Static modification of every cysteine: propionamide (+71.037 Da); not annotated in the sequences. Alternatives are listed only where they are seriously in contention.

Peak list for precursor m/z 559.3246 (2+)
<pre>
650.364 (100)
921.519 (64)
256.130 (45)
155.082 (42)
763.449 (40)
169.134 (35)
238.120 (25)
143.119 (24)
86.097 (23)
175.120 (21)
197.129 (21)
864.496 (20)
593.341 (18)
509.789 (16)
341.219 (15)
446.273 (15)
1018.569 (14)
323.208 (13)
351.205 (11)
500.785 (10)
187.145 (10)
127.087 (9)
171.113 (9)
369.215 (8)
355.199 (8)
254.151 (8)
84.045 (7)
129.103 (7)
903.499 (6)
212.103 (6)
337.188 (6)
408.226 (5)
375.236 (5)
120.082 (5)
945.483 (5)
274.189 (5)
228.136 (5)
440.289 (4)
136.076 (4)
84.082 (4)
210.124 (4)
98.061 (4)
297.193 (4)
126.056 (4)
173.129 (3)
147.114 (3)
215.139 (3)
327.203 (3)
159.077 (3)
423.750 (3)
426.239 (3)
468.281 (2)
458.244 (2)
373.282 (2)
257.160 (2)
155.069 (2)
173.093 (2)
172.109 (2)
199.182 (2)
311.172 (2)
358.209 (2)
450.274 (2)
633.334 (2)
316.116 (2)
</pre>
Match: VAPSLFLGSAR [98%]
Mods: none
Molecular formula: C51H84N14O14
Calculated mass: 1116.6291 Da
Mass error: +4.9 ppm
Bond coverage: 5 of 10
Protein match: Dual specificity phosphatase 28 (DUSP28, Q4G0W2)
Residues: 22-32
Taxon: Homo sapiens
Peak assignments: immonium L/I 86.097, immonium F 120.082, a_2 143.119, b_2 171.113, y_1 175.120, internal APS-H2O 238.120, internal APS 256.130, a_4 327.203, b_4-H2O 337.188, b_4 355.199, internal APSL 369.215, a_5 440.289, b_5-H2O 450.274, b_5 468.281, y_10-H2O^2+ 500.785, y_10^2+ 509.789, y_6-NH3 633.334, y_6 650.364, y_7 763.449, y_10 1018.569

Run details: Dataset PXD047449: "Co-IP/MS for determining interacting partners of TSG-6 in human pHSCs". Source organism: Homo sapiens. Experimental condition: material: primary hepatic stellate cells; treatment: recombinant His-tagged TSG-6; time: 2 h; extract: anti-His tag co-immunoprecipitation. Peptides were produced with trypsin as the protease. Data were collected with HCD fragmentation on Orbitrap Fusion.